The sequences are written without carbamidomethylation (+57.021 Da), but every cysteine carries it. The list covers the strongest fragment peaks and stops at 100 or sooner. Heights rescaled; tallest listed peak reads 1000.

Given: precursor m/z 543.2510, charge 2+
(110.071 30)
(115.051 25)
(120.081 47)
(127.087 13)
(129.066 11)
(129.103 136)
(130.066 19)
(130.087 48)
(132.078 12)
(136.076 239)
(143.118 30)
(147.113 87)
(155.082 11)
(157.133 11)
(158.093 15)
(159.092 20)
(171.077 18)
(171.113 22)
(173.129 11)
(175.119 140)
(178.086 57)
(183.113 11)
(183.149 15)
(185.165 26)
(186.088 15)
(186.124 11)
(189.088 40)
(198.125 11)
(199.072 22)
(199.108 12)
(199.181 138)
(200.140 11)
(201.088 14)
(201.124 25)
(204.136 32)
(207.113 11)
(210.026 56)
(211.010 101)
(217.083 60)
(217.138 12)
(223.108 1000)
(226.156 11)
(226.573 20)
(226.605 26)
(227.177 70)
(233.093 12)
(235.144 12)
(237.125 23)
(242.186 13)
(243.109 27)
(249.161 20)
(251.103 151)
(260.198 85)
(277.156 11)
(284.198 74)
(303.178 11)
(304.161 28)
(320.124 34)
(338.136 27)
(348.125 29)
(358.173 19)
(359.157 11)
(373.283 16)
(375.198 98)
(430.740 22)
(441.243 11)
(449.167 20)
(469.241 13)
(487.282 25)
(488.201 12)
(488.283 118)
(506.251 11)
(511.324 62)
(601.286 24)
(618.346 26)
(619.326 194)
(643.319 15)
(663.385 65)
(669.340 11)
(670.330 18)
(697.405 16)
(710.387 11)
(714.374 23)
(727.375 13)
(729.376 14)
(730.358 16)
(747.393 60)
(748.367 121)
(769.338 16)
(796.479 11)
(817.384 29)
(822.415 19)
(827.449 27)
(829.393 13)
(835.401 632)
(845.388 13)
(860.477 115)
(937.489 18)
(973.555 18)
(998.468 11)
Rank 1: SYSEMIAER, high
Modifications: none
Theoretical neutral mass: 1084.4859 Da
Mass error: +1.4 ppm
Intensity explained: 58%
Backbone bonds with an ion: 8 of 8
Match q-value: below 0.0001
Assigned peaks:
- 136.076: immonium Y
- 158.093: y1-NH3
- 175.119: y1
- 189.088: internal SE-CO
- 199.072: internal SE-H2O
- 201.088: internal AE
- 217.083: internal SE
- 223.108: a2
- 233.093: b2-H2O
- 251.103: b2
- 304.161: y2
- 320.124: b3-H2O
- 338.136: b3
- 348.125: internal SEM
- 358.173: y3-NH3
- 375.198: y3
- 449.167: b4-H2O
- 488.283: y4
- 619.326: y5
- 730.358: y6-H2O
- 748.367: y6
- 817.384: y7-H2O
- 835.401: y7
- 998.468: y8

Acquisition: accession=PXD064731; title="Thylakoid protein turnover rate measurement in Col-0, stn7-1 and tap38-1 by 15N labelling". Sample: Arabidopsis thaliana. The sample: strain: Col-0; genotype: wild type; treatment: 15N metabolic labelling. Proteolysis was carried out with trypsin. Instrument: Orbitrap Exploris 240; fragmentation: HCD.